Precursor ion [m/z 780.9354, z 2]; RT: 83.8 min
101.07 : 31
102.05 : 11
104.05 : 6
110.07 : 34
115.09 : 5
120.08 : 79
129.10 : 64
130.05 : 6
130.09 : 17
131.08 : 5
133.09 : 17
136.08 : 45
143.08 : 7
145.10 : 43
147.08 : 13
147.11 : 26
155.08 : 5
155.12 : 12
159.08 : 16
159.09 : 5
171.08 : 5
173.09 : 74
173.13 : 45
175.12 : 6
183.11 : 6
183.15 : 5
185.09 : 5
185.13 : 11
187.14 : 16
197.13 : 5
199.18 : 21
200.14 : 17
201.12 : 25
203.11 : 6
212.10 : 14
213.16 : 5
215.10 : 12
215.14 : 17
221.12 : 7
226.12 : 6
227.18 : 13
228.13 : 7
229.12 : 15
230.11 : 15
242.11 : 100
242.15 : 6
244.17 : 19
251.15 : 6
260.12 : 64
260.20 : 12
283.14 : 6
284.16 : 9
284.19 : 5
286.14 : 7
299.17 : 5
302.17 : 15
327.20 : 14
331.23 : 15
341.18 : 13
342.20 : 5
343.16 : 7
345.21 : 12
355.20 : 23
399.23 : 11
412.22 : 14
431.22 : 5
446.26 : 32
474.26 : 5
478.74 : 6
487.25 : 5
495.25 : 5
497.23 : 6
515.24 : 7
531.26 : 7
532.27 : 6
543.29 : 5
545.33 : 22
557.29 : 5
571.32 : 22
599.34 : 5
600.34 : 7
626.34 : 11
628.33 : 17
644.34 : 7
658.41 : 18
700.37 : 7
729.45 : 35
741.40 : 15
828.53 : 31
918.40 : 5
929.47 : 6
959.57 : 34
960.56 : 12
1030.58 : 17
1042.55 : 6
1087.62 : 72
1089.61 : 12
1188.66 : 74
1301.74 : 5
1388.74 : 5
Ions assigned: y(1) = 147.11, y(2) = 260.20, y(3) = 331.23, y(4) = 446.26, y(5) = 545.33, y(6) = 658.41, y(7) = 729.45, y(8) = 828.53, y(9) = 959.57, y(10) = 1030.58, y(11) = 1087.62, y(12) = 1188.66, y(13) = 1301.74, b(2) = 173.09, b(3) = 260.12, b(5) = 474.26, y(1)-H2O = 129.10, y(1)-NH3 = 130.09, b(2)-H2O = 155.08, b(3)-H2O = 242.11, b(4)-H2O = 355.20, a(2) = 145.10, int(AS-CO) = 131.08, int(AS) = 159.08, int(SI-CO) = 173.13, int(SI-H2O) = 183.11, int(AL) = 185.13, int(IT-CO) = 187.14, int(IT-H2O) = 197.13, int(SI) = 201.12, int(TGA-H2O) = 212.10, int(LV) = 213.16, int(VD) = 215.10, int(IT) = 215.14, int(TGA) = 230.11, int(SIT-H2O) = 284.16, int(VDA) = 286.14, int(SIT) = 302.17, int(ALVD) = 399.23, M immonium = 104.05
Possible identities:
- TASITGAMVALVDALK (confident)
Mods: none
Formula: C68H121N17O22S
Precursor error: -1.9 ppm
Share of listed intensity explained: 60%
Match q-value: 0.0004
Residues whose order the peaks leave open: T1-A2

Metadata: Enzymatic digestion was performed using trypsin. The fragmentation method was HCD, and the measurements were made on Q Exactive HF.